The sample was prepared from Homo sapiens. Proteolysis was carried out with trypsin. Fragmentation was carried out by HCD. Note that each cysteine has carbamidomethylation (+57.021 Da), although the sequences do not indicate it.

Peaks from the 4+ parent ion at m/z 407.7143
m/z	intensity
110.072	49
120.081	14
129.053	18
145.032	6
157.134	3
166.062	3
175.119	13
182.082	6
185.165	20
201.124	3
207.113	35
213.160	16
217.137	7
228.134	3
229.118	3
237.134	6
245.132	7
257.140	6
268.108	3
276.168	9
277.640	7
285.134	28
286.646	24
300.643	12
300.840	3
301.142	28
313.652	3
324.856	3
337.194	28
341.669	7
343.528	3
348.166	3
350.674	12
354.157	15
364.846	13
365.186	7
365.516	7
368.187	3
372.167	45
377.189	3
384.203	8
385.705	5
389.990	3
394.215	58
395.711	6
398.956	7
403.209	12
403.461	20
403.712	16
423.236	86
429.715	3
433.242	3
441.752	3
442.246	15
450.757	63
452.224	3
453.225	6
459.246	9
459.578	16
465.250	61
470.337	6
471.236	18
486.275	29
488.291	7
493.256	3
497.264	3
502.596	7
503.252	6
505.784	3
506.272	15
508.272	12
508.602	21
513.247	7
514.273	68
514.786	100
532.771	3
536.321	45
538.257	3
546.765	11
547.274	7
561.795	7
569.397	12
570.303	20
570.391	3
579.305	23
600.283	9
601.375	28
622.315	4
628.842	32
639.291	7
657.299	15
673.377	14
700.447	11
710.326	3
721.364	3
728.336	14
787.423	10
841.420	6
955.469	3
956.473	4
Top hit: SFHVEGALNHIFTR
Estimated probability: 99%
Competing matches: n/a
Elemental formula: C74H110N22O20 | Theoretical neutral mass: 1626.8267 Da | Mass error: +0.9 ppm | Bonds covered: 13 of 13 | Protein: Ferredoxin-fold anticodon-binding domain-containing protein 1 (FDXACB1, Q9BRP7) | Species: Homo sapiens | Precursor neutral mass: 1626.828 Da | Order taken from the database: none
Fragment matches:
- y1, 175.119
- y2, 276.168
- y3, 423.236
- y4, 536.321
- y5, 673.377
- y5^2, 337.194
- y6, 787.423
- y6^2, 394.215
- y7^2, 450.757
- y7^3, 300.840
- y8^2, 486.275
- y9^2, 514.786
- y9^3, 343.528
- y10^2, 579.305
- y11^2, 628.842
- y12^3, 465.250
- y13^3, 514.273
- b3, 372.167
- b4, 471.236
- b5, 600.283
- b5^2, 300.643
- b6, 657.299
- b7, 728.336
- b8, 841.420
- b9, 955.469
- b10^2, 546.765
- b10^3, 364.846
- y6-NH3^2, 385.705
- y7-H2O^2, 441.752
- y7-NH3^2, 442.246
- y9-H2O^2, 505.784
- y9-NH3^2, 506.272
- y10-H2O^2, 570.303
- b3-H2O, 354.157
- b4-H2O, 453.225
- b6-H2O, 639.291
- b7-H2O, 710.326
- b10-NH3^2, 538.257
- a2, 207.113
- precursor-H2O^4, 403.209
- precursor-NH3^4, 403.461
- VE-CO internal, 201.124
- LN internal, 228.134
- VE internal, 229.118
- HV internal, 237.134
- FH-CO internal, 257.140
- FH internal, 285.134
- FHV internal, 384.203
- FHVE internal, 513.247
- imm H, 110.072
- imm F, 120.081
- precursor-NH3^4+i, 403.712
- b9+i, 956.473